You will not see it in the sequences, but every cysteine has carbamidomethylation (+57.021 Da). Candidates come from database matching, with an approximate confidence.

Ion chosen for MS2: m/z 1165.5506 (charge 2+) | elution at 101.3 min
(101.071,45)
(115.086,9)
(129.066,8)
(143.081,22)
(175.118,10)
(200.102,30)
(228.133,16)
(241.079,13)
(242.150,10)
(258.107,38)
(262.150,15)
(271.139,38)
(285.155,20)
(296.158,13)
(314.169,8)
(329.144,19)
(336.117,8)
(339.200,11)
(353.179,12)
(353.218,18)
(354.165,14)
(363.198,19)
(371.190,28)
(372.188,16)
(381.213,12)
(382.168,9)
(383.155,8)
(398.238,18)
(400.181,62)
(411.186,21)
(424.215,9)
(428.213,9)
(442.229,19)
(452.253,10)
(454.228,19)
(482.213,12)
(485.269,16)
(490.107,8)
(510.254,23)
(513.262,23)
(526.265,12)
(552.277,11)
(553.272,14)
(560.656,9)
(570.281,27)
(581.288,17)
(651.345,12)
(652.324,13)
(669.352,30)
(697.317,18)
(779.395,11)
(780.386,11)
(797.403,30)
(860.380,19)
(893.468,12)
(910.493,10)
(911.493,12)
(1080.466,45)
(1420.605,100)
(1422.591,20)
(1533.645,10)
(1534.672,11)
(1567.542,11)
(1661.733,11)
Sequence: AAQELGVQIPQDGYYGNYTSR (prob. 99%)
Modified residues: none; Molecular formula: C102H152N28O35; Calculated monoisotopic mass: 2329.0975 Da; Matched intensity: 78%; Observed mass: 2329.087 Da; Termini: one end was not made by the enzyme; Residues the ladder does not order: P10-D12, G13-Y14, G16-N17
Ions assigned:
y1	175.12
y2	262.15
y3	363.20
y4	526.27
y6	697.32
y7	860.38
y9	1080.47
y12	1420.61
y14	1661.73
b2	143.08
b3	271.14
b4	400.18
b5	513.26
b6	570.28
b7	669.35
b8	797.40
b9	910.49
b4-H2O	382.17
b4-NH3	383.16
b6-H2O	552.28
b6-NH3	553.27
b7-H2O	651.35
b7-NH3	652.32
b8-H2O	779.40
b8-NH3	780.39
b9-NH3	893.47
a2	115.09
a4	372.19
a5	485.27
int. AQ	200.10
int. VQ	228.13
int. QI	242.15
int. QE	258.11
int. GVQ	285.16
int. AQE	329.14
int. DGY	336.12
int. QIP	339.20
int. QEL-H2O	353.18
int. QEL	371.19
int. LGVQ	398.24
int. QELG	428.21
int. AQEL	442.23
int. IPQD	454.23
Q immonium	101.07

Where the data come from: The proteins had been digested by trypsin. Fragment spectra were generated by HCD and measured on Q Exactive.